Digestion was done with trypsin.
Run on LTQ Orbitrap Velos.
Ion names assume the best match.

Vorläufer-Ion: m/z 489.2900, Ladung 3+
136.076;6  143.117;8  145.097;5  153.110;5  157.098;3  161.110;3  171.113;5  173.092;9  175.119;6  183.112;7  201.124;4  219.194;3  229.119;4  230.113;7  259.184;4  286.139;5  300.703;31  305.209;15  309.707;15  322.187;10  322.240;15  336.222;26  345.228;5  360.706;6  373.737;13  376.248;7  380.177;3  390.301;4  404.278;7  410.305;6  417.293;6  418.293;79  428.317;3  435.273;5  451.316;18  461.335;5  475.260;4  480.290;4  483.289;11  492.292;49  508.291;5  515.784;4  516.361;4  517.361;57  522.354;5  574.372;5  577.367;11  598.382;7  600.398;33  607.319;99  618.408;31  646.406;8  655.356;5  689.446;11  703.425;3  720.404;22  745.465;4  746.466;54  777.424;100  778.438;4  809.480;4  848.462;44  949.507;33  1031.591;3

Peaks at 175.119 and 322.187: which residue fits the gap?
The match is phenylalanine (F): gap 147.068, residue mass 147.068.

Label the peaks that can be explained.
  143.117 internal GL-CO
  145.097 internal TA-CO
  171.113 internal GL
  173.092 internal TA
  175.119 y1
  183.112 internal VT-H2O
  201.124 internal VT
  229.119 internal LD
  230.113 internal TAG
  286.139 internal GLD
  322.187 y2
  360.706 y6++
  390.301 a1
  418.293 b1
  435.273 y3
  475.260 y9++
  483.289 precursor-H2O+++
  492.292 y4
  515.784 y10-H2O++
  517.361 b2
  600.398 b3-H2O
  607.319 y5
  618.408 b3
  689.446 b4
  720.404 y6
  746.466 b5
  777.424 y7
  848.462 y8
  949.507 y9
  1031.591 b8

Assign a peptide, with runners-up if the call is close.
[iTRAQ8plex]-IVTAGLDGLFR
P(correct): 0.99
Other candidates: none close